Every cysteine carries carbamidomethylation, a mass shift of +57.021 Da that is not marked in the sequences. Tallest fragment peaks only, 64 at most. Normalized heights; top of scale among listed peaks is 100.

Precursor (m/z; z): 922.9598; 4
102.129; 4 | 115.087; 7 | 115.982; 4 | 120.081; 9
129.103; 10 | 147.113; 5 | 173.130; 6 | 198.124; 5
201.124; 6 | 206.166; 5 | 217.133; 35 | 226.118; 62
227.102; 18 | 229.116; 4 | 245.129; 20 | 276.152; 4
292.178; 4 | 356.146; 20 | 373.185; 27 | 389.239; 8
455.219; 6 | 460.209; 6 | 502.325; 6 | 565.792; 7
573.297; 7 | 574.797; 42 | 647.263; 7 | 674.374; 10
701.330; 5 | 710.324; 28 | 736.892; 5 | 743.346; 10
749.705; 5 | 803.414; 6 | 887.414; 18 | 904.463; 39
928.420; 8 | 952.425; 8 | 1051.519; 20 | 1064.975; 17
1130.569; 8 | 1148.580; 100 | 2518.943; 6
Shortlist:
* LSPQFPNEEDSFHKFVAPEEVLPFTEGDILEK [fairly high]
Mods: none | Molecular formula: C170H250N38O54 | Theoretical neutral mass: 3687.7985 Da | Backbone bonds with an ion: 11 of 31 | Organism: Homo sapiens | Neutral mass: 3687.810 Da | Order taken from the database: L1-S2, P3-F5, P6-L22, G27-D28
Marked peaks: 120.08 is Imm-F, 129.10 is y1-H2O, 147.11 is y1, 173.13 is a2, 198.12 is int. PQ-CO, 201.12 is b2, 217.13 is int. FP-CO, 226.12 is int. PQ, 227.10 is int. PE, 229.12 is int. EV, 245.13 is int. FP, 276.15 is y2, 356.15 is int. PEE, 373.19 is int. PQF, 389.24 is y3, 502.33 is y4, 565.79 is y10-H2O++, 573.30 is b5, 574.80 is y10++, 647.26 is int. PFTEGD, 674.37 is y6, 736.89 is y13-NH3++, 803.41 is y7, 904.46 is y8, 1051.52 is y9, 1130.57 is y10-H2O, 1148.58 is y10

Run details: Sample source (organism): Homo sapiens. Conditions of this sample: run type: fraction series; material: kidney cortex biopsy, pooled; fraction: gel slice 16. The peptides result from digestion with trypsin. Tandem mass spectra were obtained on Q Exactive HF.